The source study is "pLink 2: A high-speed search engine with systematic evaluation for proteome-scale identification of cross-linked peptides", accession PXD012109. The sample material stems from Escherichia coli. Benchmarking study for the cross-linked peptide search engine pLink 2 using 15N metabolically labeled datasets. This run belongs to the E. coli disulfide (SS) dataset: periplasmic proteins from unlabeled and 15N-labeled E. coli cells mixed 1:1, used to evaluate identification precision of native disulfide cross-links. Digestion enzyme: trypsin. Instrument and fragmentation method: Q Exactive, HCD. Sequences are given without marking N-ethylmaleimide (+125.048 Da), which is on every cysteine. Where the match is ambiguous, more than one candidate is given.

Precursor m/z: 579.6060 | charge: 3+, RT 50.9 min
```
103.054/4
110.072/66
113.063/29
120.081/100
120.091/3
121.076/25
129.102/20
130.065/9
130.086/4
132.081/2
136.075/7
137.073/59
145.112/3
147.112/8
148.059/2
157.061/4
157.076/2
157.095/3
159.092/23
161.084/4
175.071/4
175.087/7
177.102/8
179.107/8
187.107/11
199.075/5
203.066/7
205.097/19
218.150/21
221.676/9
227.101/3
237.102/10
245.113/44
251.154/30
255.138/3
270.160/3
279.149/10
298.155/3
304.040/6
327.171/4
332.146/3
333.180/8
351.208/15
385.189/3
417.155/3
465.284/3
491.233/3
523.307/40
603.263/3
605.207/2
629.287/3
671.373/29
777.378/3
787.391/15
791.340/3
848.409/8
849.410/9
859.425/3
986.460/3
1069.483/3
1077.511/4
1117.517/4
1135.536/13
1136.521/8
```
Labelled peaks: 110.072: Imm-H, 120.081: Imm-F, 129.102: y1-H2O, 130.086: y1-NH3, 147.112: y1, 159.092: Imm-W, 177.102: a2, 205.097: b2, 218.150: y2, 333.180: y3, 777.378: y8, 848.409: y9
Top hit: FGVFDWHANGTATDAK (80%); another sequence or form (20%)
Observed mass: 1735.796 Da